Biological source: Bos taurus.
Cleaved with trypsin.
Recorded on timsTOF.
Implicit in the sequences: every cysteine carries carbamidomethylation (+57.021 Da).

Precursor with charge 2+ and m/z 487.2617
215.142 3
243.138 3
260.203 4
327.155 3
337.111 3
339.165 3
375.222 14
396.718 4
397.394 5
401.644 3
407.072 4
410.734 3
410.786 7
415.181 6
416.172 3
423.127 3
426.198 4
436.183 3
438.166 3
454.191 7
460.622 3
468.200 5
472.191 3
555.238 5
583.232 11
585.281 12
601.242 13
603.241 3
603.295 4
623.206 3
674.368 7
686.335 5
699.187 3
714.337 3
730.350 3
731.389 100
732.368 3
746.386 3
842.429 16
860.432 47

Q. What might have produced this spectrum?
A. LEGGELDLK (confidence 99%)

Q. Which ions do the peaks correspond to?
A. y3 at 375.222; y6 at 674.368; y7 at 731.389; y8 at 860.432; y8-H2O at 842.429; b4-H2O at 339.165; internal-GELD at 415.181

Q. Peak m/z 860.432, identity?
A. That's y8 at m/z 860.432, in other words the last 8 residues (EGGELDLK), charge 1+.

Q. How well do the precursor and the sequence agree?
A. Since the calculated m/z is 487.2637, the error works out to -4.0 ppm.

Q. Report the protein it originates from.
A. AHNAK nucleoprotein (AHNAK, A0A3Q1NE82), residues 4679 to 4687.